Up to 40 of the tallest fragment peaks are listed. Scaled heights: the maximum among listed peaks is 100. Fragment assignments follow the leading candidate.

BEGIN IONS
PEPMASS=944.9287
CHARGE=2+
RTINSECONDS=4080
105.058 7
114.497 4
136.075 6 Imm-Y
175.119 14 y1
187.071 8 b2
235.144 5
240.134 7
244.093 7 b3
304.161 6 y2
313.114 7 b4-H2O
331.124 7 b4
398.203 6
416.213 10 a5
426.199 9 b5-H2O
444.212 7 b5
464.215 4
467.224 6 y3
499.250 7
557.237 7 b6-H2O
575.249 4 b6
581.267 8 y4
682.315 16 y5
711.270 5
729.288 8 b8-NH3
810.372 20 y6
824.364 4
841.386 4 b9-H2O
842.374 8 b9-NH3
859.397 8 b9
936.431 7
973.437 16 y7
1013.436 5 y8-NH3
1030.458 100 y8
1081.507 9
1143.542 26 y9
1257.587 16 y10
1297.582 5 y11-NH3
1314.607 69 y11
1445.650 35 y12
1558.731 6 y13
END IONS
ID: GEGSLMGNIGYQTNYER (99%)
Molecular formula: C79H121N23O29S; Theoretical neutral mass: 1887.8421 Da; Error: +0.4 ppm; Backbone bonds with an ion: 15 of 16; Order taken from the database: G1-E2

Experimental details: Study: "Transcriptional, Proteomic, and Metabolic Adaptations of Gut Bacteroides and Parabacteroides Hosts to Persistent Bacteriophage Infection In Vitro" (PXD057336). Protease for the digest: trypsin. For these measurements the instrument was Orbitrap Exploris 480 and fragmentation was done by HCD.